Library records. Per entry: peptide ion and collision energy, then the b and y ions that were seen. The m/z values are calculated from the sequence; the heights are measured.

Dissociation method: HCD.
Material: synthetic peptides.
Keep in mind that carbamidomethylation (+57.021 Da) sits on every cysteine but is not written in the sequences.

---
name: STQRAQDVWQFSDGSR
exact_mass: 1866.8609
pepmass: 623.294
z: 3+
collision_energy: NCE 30
mz: [175.119, 189.087, 261.119, 319.172, 334.654, 394.188, 398.683, 434.199, 443.723, 473.247, 491.723, 521.231, 536.762, 544.284, 600.791, 668.300, 672.342, 674.326, 776.369, 787.369, 796.358, 840.398, 886.438, 982.438, 1072.517, 1200.576]
intensity: [4, 6, 2, 37, 4, 17, 2, 12, 9, 3, 5, 47, 17, 5, 10, 100, 9, 5, 3, 70, 58, 8, 96, 32, 23, 8]
ion: ["y1", "b2", "y5^2", "y3", "y6^2", "b7^2", "y7^2", "y4", "b8^2", "b4", "y8^2", "y5", "b9^2", "b5", "b10^2", "y6", "b6", "b11^2", "y13^2", "b7", "y7", "y14^2", "b8", "y8", "b9", "b10"]

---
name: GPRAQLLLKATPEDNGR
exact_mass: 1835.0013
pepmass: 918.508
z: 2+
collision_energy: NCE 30
mz: [175.119, 232.140, 311.183, 346.183, 461.210, 687.306, 736.446, 745.920, 788.353, 841.471, 859.390, 889.997, 977.625, 987.485, 1100.569, 1149.710, 1213.654, 1326.738, 1375.806, 1490.833, 1525.833]
intensity: [13, 4, 9, 100, 18, 16, 6, 6, 12, 14, 16, 6, 7, 11, 9, 10, 5, 5, 9, 40, 6]
ion: ["y1", "y2", "b3", "y3", "y4", "y6", "b7", "b14^2", "y7", "y15^2", "y8", "y16^2", "b9", "y9", "y10", "b11", "y11", "y12", "b13", "b14", "y14"]

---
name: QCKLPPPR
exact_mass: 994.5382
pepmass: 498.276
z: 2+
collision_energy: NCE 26
mz: [289.096, 369.224, 466.277, 530.276, 579.361, 707.456]
intensity: [6, 8, 100, 16, 24, 17]
ion: ["b2", "y3", "y4", "b4", "y5", "y6"]

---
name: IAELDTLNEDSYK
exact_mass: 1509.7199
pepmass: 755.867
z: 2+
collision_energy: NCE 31
mz: [147.113, 185.128, 310.176, 314.171, 397.208, 427.255, 485.230, 512.235, 542.282, 599.285, 641.278, 643.330, 755.321, 868.405, 969.452, 1084.479, 1197.563, 1326.606, 1397.643]
intensity: [14, 100, 10, 85, 20, 7, 1, 23, 5, 2, 18, 5, 41, 31, 46, 73, 43, 31, 19]
ion: ["y1", "b2", "y2", "b3", "y3", "b4", "y8^2", "y4", "b5", "y10^2", "y5", "b6", "y6", "y7", "y8", "y9", "y10", "y11", "y12"]

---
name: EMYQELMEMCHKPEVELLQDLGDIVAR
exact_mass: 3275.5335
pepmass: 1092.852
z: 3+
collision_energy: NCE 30
mz: [175.119, 246.156, 261.090, 345.224, 424.154, 458.309, 493.767, 552.212, 573.336, 630.357, 681.255, 743.441, 794.339, 805.827, 833.954, 858.468, 898.002, 918.875, 925.379, 966.531, 968.409, 986.527, 1032.930, 1046.546, 1054.422, 1089.472, 1099.611, 1112.067, 1146.014, 1176.588, 1210.044, 1212.695, 1242.108, 1267.557, 1298.650, 1324.099, 1341.737, 1363.172, 1410.123, 1427.201, 1440.806, 1508.732, 1610.647, 1666.901]
intensity: [17, 12, 56, 9, 15, 54, 2, 16, 9, 46, 33, 77, 24, 1, 15, 68, 28, 2, 10, 17, 1, 100, 8, 24, 8, 11, 70, 21, 10, 30, 4, 33, 51, 10, 43, 2, 28, 36, 5, 15, 14, 10, 6, 48]
ion: ["y1", "y2", "b2", "y3", "b3", "y4", "y9^2", "b4", "y5", "y6", "b5", "y7", "b6", "b12^2", "y15^2", "y8", "y16^2", "b14^2", "b7", "y17^2", "b15^2", "y9", "b16^2", "y18^2", "b8", "b17^2", "y10", "y19^2", "b18^2", "y20^2", "b19^2", "y11", "y21^2", "b20^2", "y22^2", "b21^2", "y12", "y23^2", "b23^2", "y24^2", "y13", "y25^2", "b12", "y15"]

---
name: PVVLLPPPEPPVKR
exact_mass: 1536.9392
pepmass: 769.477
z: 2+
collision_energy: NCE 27
mz: [175.119, 197.128, 296.197, 409.281, 411.745, 460.272, 508.798, 522.365, 565.340, 596.388, 619.418, 621.882, 671.416, 822.483, 919.536, 1016.589, 1129.673, 1242.757, 1341.825]
intensity: [2, 8, 20, 42, 1, 3, 22, 29, 2, 5, 3, 1, 1, 2, 8, 100, 6, 3, 1]
ion: ["y1", "b2", "b3", "b4", "y7^2", "y8^2", "y9^2", "b5", "y10^2", "y5", "b6", "y11^2", "y12^2", "y7", "y8", "y9", "y10", "y11", "y12"]

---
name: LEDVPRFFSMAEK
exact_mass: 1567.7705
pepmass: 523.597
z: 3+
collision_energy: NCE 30
mz: [147.113, 243.134, 276.155, 347.193, 358.161, 429.229, 478.233, 508.255, 556.781, 565.265, 606.316, 663.829, 712.333, 728.350, 859.402, 1112.556]
intensity: [13, 17, 7, 5, 8, 2, 2, 1, 27, 3, 32, 100, 1, 74, 1, 3]
ion: ["y1", "b2", "y2", "y3", "b3", "b7^2", "y4", "y8^2", "y9^2", "y5", "y10^2", "y11^2", "y6", "y12^2", "y7", "y9"]

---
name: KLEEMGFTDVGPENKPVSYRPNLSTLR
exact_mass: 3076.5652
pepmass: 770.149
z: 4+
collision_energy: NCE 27
mz: [175.119, 242.186, 371.229, 468.728, 500.271, 510.963, 548.978, 575.776, 603.833, 624.343, 631.312, 643.350, 653.367, 676.373, 688.333, 701.894, 703.410, 714.715, 748.397, 797.420, 800.462, 816.427, 822.963, 830.409, 835.402, 860.108, 887.484, 903.122, 936.010, 946.136, 964.521, 983.831, 1014.055, 1051.476, 1071.569, 1122.093, 1150.545, 1207.566, 1224.138]
intensity: [9, 7, 7, 2, 4, 2, 4, 2, 3, 34, 9, 31, 2, 39, 8, 100, 8, 5, 13, 7, 3, 13, 12, 3, 9, 10, 5, 6, 29, 13, 40, 9, 5, 25, 7, 6, 11, 9, 3]
ion: ["y1", "b2", "b3", "b8^2", "b4", "y13^3", "y14^3", "b10^2", "y10^2", "y16^3", "b5", "y17^3", "y11^2", "y18^3", "b6", "y12^2", "y6", "y19^3", "y20^3", "y21^3", "y7", "y22^3", "y14^2", "b22^3", "b7", "y23^3", "y15^2", "y24^3", "y16^2", "y25^3", "y17^2", "y26^3", "y18^2", "b9", "y19^2", "y20^2", "b10", "b11", "y22^2"]

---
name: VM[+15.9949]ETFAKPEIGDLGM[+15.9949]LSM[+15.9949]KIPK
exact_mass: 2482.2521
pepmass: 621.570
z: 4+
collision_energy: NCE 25
mz: [147.113, 244.166, 247.111, 357.250, 360.210, 376.154, 416.752, 477.201, 485.345, 490.269, 518.780, 525.252, 554.293, 575.322, 581.794, 620.670, 624.270, 632.836, 661.346, 667.818, 669.693, 695.307, 703.376, 709.677, 717.888, 719.412, 746.390, 752.871, 782.410, 795.402, 823.402, 826.389, 830.936, 1064.012]
intensity: [4, 28, 34, 2, 1, 9, 2, 4, 1, 2, 3, 2, 29, 11, 4, 7, 2, 1, 9, 4, 12, 7, 27, 3, 7, 8, 100, 4, 4, 41, 3, 5, 22, 2]
ion: ["y1", "y2", "b2", "y3", "y6^2", "b3", "y7^2", "b4", "y4", "y8^2", "y9^2", "b9^2", "y15^3", "y10^2", "b10^2", "y17^3", "b5", "y11^2", "y12^2", "b12^2", "y18^3", "b6", "y19^3", "b19^3", "y13^2", "y6", "y20^3", "b14^2", "y14^2", "y21^3", "b7", "b15^2", "y15^2", "b19^2"]

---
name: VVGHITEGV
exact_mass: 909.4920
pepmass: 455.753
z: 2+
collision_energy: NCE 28
mz: [118.086, 175.108, 199.144, 304.150, 368.703, 393.224, 397.214, 405.198, 506.309, 518.282, 607.356, 655.341, 712.362, 736.399, 793.420, 811.431]
intensity: [75, 98, 29, 5, 5, 37, 7, 4, 42, 6, 24, 4, 69, 50, 100, 45]
ion: ["y1", "y2", "b2", "y3", "b7^2", "b4", "b8^2", "y4", "b5", "y5", "b6", "y6", "y7", "b7", "b8", "y8"]

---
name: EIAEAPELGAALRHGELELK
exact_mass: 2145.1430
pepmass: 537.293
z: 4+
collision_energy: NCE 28
mz: [147.113, 243.134, 260.197, 314.171, 389.239, 412.907, 431.914, 443.214, 469.609, 502.324, 512.623, 514.251, 544.974, 547.819, 568.653, 583.338, 611.304, 618.857, 631.366, 635.346, 647.367, 688.388, 703.909, 740.346, 768.431, 816.957, 822.921, 825.446, 852.476, 916.997]
intensity: [3, 5, 10, 1, 1, 1, 3, 1, 4, 2, 1, 4, 100, 2, 38, 7, 1, 8, 1, 2, 50, 2, 31, 4, 18, 40, 1, 1, 14, 1]
ion: ["y1", "b2", "y2", "b3", "y3", "y11^3", "y12^3", "b4", "y13^3", "y4", "y14^3", "b5", "y15^3", "y9^2", "y16^3", "y10^2", "b6", "y11^2", "y5", "y18^3", "y12^2", "y6", "y13^2", "b7", "y14^2", "y15^2", "b16^2", "y7", "y16^2", "y17^2"]

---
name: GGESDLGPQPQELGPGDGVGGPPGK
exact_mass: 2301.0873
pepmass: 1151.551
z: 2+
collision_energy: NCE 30
mz: [115.050, 147.113, 204.134, 244.093, 301.187, 331.125, 398.240, 446.152, 455.261, 512.283, 559.236, 611.351, 616.257, 668.373, 713.310, 731.370, 783.400, 840.421, 841.369, 843.926, 872.437, 928.979, 937.474, 994.495, 1066.480, 1107.579, 1195.523, 1236.622, 1308.607, 1364.680, 1365.628, 1461.733, 1589.792, 1634.729, 1686.845, 1743.866, 1790.819]
intensity: [2, 2, 2, 6, 18, 4, 82, 13, 27, 64, 18, 8, 22, 58, 3, 39, 8, 7, 28, 17, 23, 7, 56, 100, 5, 32, 4, 17, 7, 3, 5, 73, 1, 1, 6, 8, 1]
ion: ["b2", "y1", "y2", "b3", "y3", "b4", "y4", "b5", "y5", "y6", "b6", "y7", "b7", "y8", "b8", "y16^2", "y9", "y10", "b9", "y18^2", "y19^2", "y20^2", "y11", "y12", "b11", "y13", "b12", "y14", "b13", "y15", "b14", "y16", "y17", "b17", "y18", "y19", "b19"]

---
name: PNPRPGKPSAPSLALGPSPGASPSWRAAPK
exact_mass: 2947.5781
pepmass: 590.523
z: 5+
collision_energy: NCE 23
mz: [147.113, 212.103, 244.166, 396.216, 408.888, 433.910, 456.756, 457.589, 465.257, 466.259, 470.249, 489.256, 495.284, 500.272, 501.778, 514.291, 526.951, 535.791, 546.642, 550.630, 564.301, 575.653, 593.820, 612.828, 650.362, 656.344, 685.881, 704.870, 728.420, 733.381, 742.423, 770.933, 789.923, 825.442, 862.976, 912.505]
intensity: [1, 6, 4, 1, 40, 4, 1, 16, 3, 1, 35, 12, 10, 2, 1, 16, 4, 3, 1, 2, 13, 8, 3, 100, 8, 18, 47, 38, 3, 31, 28, 47, 5, 2, 8, 2]
ion: ["y1", "b2", "y2", "b12^3", "y12^3", "b13^3", "y8^2", "b14^3", "b4", "b9^2", "y14^3", "y15^3", "b15^3", "y9^2", "b10^2", "b16^3", "y16^3", "y10^2", "b17^3", "y17^3", "y11^2", "b18^3", "b12^2", "y12^2", "b13^2", "y13^2", "b14^2", "y14^2", "y6", "y15^2", "b15^2", "b16^2", "y16^2", "y17^2", "b18^2", "y8"]

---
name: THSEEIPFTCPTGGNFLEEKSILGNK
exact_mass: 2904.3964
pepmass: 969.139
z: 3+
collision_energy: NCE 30
mz: [147.113, 239.114, 318.177, 326.146, 431.261, 584.231, 631.377, 697.315, 759.472, 852.452, 1105.052, 1130.642, 1161.594, 1202.515, 1294.620, 1703.896]
intensity: [12, 78, 14, 11, 13, 47, 28, 100, 10, 39, 71, 10, 13, 13, 27, 9]
ion: ["y1", "b2", "y3", "b3", "y4", "b5", "y6", "b6", "y7", "y16^2", "y20^2", "y10", "y21^2", "b10", "b23^2", "y16"]